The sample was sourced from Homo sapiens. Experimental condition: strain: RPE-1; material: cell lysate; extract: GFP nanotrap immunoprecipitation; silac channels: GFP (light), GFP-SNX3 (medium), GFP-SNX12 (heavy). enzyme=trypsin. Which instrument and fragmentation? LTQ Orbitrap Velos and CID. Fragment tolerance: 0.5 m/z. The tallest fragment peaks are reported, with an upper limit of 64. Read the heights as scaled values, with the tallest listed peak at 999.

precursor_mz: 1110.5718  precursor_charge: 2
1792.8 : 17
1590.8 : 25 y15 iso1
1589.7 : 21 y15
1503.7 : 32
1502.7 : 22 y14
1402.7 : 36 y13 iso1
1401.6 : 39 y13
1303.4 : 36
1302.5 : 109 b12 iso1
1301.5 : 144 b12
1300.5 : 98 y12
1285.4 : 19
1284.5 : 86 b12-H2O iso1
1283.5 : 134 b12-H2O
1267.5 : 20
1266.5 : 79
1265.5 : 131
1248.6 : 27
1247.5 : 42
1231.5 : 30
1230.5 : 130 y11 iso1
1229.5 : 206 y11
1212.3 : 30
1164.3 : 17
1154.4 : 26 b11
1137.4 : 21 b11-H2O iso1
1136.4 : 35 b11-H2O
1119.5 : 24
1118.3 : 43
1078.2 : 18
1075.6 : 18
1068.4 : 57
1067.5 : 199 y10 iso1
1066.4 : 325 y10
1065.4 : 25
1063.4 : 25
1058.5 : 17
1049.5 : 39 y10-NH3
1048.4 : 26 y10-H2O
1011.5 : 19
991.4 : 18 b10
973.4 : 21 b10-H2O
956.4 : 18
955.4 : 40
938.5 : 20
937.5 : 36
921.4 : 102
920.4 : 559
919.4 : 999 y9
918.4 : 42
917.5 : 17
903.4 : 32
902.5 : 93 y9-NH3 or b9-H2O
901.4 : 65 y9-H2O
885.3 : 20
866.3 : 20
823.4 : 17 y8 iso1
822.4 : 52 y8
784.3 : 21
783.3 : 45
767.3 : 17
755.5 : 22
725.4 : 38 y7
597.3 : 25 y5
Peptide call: SLDITTSTTAYFPPGATLNNK(+8) [high]
Elemental formula: C92[13C]6H154N22[15N]2O34; Monoisotopic mass: 2219.1201 Da; Explained intensity: 64%; Cleavages seen: 10 of 20; Protein match: DnaJ homolog subfamily C member 10 (DNAJC10, Q8IXB1); Position in protein: 303-323; Protein's organism: Homo sapiens